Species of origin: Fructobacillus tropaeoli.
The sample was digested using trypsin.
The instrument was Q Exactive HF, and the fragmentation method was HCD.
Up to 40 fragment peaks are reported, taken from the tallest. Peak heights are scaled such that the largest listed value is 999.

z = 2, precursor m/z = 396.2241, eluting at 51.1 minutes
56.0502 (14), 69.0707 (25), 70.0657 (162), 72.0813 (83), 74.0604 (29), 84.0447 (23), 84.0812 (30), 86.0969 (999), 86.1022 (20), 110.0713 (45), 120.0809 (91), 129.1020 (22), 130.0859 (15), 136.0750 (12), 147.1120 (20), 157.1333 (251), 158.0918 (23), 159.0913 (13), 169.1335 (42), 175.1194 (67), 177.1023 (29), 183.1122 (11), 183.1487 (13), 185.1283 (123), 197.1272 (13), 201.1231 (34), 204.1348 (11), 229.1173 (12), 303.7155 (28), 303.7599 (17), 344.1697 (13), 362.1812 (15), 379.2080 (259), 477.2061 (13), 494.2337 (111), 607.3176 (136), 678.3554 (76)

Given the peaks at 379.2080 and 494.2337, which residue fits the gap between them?
Between the peaks lies a gap of 115.0257, matching aspartate (D), for which the residue mass is 115.0269.

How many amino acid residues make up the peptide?
Residues: 7.

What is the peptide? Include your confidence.
- LAIDGFR, 0.99

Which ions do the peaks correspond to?
175.1194 = y_1 +R, 379.2080 = y_3 +GF, 494.2337 = y_4 +D, 607.3176 = y_5 +I, 678.3554 = y_6 +A, 185.1283 = b_2 +LA, 158.0918 = y_1-NH3, 362.1812 = y_3-NH3, 477.2061 = y_4-NH3, 157.1333 = a_2, 201.1231 = int(ID-CO), 229.1173 = int(ID), 86.0969 = immonium L/I, 120.0809 = immonium F